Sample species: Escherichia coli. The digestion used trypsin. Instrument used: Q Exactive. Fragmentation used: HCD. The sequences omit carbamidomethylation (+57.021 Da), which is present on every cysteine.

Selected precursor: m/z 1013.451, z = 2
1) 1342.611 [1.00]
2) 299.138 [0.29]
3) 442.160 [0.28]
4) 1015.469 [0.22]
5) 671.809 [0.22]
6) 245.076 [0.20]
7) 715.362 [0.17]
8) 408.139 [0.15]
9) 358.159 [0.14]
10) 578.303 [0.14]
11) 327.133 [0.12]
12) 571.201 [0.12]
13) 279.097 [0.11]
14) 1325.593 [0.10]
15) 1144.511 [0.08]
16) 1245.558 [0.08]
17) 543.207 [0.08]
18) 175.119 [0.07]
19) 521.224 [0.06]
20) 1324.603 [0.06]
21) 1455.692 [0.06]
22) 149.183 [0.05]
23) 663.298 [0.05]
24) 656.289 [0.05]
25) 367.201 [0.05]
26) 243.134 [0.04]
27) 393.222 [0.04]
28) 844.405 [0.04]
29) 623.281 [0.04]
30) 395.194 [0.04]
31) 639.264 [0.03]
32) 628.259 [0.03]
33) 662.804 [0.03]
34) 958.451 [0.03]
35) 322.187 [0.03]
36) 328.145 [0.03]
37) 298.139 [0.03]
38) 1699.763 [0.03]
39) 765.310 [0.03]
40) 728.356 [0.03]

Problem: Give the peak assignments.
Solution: 175.12 y1; 322.19 y2; 393.22 y3; 578.30 y5; 715.36 y6; 844.41 y7; 958.45 y8; 1015.47 y9; 1144.51 y10; 1245.56 y11; 623.28 y11(2+); 1342.61 y12; 671.81 y12(2+); 1455.69 y13; 728.36 y13(2+); 1699.76 y15; 327.13 b2; 442.16 b3; 571.20 b4; 1324.60 y12-H2O; 1325.59 y12-NH3; 662.80 y12-H2O(2+); 663.30 y12-NH3(2+); 299.14 a2; 543.21 a4; 243.13 int(EL); 245.08 int(DE); 279.10 int(YD); 358.16 int(DEL); 408.14 int(YDE); 521.22 int(YDEL); 628.26 int(PTEGNE)

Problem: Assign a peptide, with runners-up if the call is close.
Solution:
1. YYDELPTEGNEHGQAFR: 0.99

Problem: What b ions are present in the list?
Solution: b2, b3 and b4.

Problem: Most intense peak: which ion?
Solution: The peak at m/z 1342.611 is y12: the last 12 residues (PTEGNEHGQAFR), charge 1+.

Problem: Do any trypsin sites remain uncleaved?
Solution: Count: 0.

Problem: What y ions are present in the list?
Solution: y1, y2, y3, y5, y6, y7, y8, y9, y10, y11, y12, y13 and y15.